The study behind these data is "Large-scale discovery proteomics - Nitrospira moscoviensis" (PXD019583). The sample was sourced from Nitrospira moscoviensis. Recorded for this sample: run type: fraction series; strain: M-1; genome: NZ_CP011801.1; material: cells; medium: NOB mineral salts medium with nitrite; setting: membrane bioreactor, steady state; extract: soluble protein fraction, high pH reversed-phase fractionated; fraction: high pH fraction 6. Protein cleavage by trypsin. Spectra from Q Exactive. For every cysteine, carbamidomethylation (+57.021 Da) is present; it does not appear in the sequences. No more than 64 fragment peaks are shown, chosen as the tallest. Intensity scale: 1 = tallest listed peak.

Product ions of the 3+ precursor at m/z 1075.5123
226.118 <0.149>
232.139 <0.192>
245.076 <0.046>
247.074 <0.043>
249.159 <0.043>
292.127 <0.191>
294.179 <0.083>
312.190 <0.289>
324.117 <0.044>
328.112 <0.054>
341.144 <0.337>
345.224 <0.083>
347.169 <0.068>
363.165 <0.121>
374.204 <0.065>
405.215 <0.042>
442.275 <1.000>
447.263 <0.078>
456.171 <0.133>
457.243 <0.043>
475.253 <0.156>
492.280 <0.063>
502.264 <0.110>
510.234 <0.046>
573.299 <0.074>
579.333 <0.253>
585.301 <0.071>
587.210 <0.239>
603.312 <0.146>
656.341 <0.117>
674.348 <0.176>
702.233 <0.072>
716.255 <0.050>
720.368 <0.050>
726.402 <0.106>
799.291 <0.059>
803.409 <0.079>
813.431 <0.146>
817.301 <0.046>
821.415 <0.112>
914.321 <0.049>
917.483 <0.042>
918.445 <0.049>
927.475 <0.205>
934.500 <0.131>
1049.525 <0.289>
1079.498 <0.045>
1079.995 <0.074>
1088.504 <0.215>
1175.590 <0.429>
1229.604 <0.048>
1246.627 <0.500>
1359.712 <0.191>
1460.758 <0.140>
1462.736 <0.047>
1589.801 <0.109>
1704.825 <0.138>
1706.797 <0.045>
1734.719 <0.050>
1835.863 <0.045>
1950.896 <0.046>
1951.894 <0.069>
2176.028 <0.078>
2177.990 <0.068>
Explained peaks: [(442.275, "y4"), (1246.627, "y11"), (1175.590, "y10"), (341.144, "int. DPQ"), (312.190, "b3"), (1049.525, "b9"), (579.333, "y5"), (587.210, "int. PQDMD"), (1088.504, "y19(2+)"), (927.475, "y8"), (232.139, "y2"), (292.127, "int. YQ"), (1359.712, "y12"), (674.348, "b6"), (475.253, "b4"), (226.118, "int. PQ"), (603.312, "b5"), (813.431, "y7"), (1460.758, "y13"), (1704.825, "y15"), (456.171, "int. DPQD"), (934.500, "b8"), (363.165, "int. YQA"), (656.341, "b6-H2O"), (821.415, "b7"), (502.264, "int. PIYQ"), (1589.801, "y14"), (726.402, "y6"), (294.179, "b3-H2O"), (345.224, "y3"), (803.409, "b7-H2O"), (573.299, "int. PIYQA"), (1079.995, "y19-NH3(2+)"), (585.301, "b5-H2O"), (1951.894, "y17 isotope"), (347.169, "int. QAF"), (374.204, "int. PIY"), (716.255, "int. PQDMDE"), (720.368, "int. PIYQAF"), (918.445, "y16(2+)"), (1229.604, "y11-NH3"), (245.076, "int. DE"), (1950.896, "y17"), (510.234, "int. YQAF"), (1079.498, "y19-H2O(2+)"), (1835.863, "y16"), (457.243, "b4-H2O"), (247.074, "int. DM"), (405.215, "int. IYQ")]
Rank 1: TPIYQAFIDPQDMDETLATFNSFHPIGR
How sure: 99%
Chemical formula: C146H214N36O45S
Mass error: -4.1 ppm
Intensity explained: 90%
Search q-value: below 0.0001
Species: Nitrospira moscoviensis
Measured neutral mass: 3223.515 Da